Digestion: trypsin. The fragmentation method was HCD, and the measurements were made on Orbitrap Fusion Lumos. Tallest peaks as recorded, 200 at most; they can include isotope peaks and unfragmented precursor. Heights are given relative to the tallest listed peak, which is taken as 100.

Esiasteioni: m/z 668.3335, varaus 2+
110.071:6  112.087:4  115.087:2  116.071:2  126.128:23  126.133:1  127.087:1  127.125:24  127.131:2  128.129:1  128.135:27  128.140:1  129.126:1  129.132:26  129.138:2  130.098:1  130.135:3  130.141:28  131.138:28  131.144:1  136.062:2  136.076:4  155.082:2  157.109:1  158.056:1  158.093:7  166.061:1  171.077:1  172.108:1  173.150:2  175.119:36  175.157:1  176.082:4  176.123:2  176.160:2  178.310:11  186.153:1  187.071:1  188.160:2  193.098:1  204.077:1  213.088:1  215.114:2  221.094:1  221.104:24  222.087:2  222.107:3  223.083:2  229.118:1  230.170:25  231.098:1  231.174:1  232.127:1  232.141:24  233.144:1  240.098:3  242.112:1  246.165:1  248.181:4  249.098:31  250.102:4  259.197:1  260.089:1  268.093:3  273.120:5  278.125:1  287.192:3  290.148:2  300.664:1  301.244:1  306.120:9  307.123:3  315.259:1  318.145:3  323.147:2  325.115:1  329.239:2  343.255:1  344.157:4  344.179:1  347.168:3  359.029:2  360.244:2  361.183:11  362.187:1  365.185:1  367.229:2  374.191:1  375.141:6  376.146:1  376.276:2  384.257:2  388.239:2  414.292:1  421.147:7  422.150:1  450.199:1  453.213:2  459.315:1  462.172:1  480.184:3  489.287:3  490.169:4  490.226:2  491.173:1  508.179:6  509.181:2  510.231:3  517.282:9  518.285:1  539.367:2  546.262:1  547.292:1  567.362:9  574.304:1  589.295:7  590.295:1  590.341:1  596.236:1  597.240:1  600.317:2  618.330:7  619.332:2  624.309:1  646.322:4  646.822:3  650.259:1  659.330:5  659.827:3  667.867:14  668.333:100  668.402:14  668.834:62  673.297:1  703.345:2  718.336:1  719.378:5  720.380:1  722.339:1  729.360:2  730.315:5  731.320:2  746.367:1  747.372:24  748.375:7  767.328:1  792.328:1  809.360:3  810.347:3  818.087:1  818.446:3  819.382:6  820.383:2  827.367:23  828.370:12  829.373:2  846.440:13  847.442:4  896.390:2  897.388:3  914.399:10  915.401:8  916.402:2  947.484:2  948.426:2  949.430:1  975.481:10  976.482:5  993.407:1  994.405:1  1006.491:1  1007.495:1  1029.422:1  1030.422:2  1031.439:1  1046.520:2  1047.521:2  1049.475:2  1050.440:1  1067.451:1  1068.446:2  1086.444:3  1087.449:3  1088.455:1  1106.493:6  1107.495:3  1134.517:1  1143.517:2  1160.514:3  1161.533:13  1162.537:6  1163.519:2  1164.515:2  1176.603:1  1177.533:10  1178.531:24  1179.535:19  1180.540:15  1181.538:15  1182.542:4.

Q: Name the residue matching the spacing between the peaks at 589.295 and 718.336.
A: The two peaks differ by 129.041; this matches glutamate (E), residue mass 129.043.

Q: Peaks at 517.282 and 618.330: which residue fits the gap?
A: Peak-to-peak difference 101.048; matches threonine (T), residue mass 101.048.

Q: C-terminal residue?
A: R, that is, arginine.

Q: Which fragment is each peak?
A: 175.119 y1, 290.148 y2, 361.183 y3, 490.226 y4, 589.295 y5, 718.336 y6, 819.382 y7, 948.426 y8, 1049.475 y9, 287.192 b1, 388.239 b2, 517.282 b3, 618.330 b4, 747.372 b5, 846.440 b6, 975.481 b7, 1046.520 b8, 157.109 y1-18, 158.093 y1-17, 273.120 y2-17, 344.157 y3-17, 600.317 b4-18, 729.360 b5-18, 259.197 a1, 360.244 a2, 489.287 a3, 719.378 a5, 818.446 a6, 947.484 a7, 659.330 prec-18(2+), 668.333 prec(2+), 112.087 imm R-17, 230.170 cleaved tag, 126.128 reporter ion, 126.133 reporter ion, 127.125 reporter ion, 127.131 reporter ion, 128.129 reporter ion, 128.135 reporter ion, 128.140 reporter ion, 129.126 reporter ion, 129.132 reporter ion, 129.138 reporter ion, 130.135 reporter ion, 130.141 reporter ion, 131.138 reporter ion, 131.144 reporter ion, 176.123 y1 M+1, 231.174 cleaved tag M+1, 362.187 y3 M+1, 518.285 b3 M+1, 590.295 y5 M+1, 619.332 b4 M+1, 659.827 prec-18(2+) M+1, 668.834 prec(2+) M+1, 720.380 a5 M+1, 748.375 b5 M+1, 820.383 y7 M+1, 847.442 b6 M+1, 949.430 y8 M+1, 976.482 b7 M+1, 1047.521 b8 M+1

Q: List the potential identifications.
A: [TMT6plex]-GTETEVEADR [99%]

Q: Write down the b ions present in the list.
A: b1, b2, b3, b4, b5, b6, b7 and b8.

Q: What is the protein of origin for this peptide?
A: very-long-chain 3-oxoacyl-CoA synthase (AT9943_LOCUS13404, A0A7G2ES50), residues 302 to 311 (shared; other genes: 4).

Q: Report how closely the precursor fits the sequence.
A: The m/z calculates to 668.3331, so the error is +0.6 ppm.